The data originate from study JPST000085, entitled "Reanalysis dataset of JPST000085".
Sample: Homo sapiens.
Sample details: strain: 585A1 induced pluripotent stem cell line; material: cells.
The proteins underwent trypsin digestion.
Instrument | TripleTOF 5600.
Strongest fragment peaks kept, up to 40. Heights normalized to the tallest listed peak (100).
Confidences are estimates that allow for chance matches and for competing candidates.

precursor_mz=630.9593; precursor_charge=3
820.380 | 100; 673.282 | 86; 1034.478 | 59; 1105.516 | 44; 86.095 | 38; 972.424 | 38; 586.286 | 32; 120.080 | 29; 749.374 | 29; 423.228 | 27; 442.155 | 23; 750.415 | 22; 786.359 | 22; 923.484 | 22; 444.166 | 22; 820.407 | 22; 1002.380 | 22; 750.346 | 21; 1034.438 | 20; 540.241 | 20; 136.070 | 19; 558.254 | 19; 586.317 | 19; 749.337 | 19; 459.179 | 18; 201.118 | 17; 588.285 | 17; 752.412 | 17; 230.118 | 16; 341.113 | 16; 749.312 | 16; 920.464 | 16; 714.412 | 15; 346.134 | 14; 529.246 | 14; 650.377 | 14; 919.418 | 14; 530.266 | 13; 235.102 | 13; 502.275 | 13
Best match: TQNDVDIADVAYYFEK, probability 0.99
Modified residues: none
Elemental formula: C85H123N19O30
Calculated monoisotopic mass: 1889.8683 Da
Mass error: -6.5 ppm
Intensity explained: 57%
Cleavages seen: 10 of 15
From protein: Epithelial cell adhesion molecule (EPCAM, P16422)
Precursor neutral mass: 1889.856 Da
Order taken from the database: T1-D4, F14-K16
Labelled peaks: 86.095 (imm L/I); 120.080 (imm F); 423.228 (y3); 442.155 (b4-NH3); 459.179 (b4); 540.241 (b5-H2O); 558.254 (b5); 586.286 (y4); 673.282 (b6); 749.337 (y5); 786.359 (b7); 820.380 (y6); 972.424 (b9); 1034.478 (y8); 1105.516 (y9)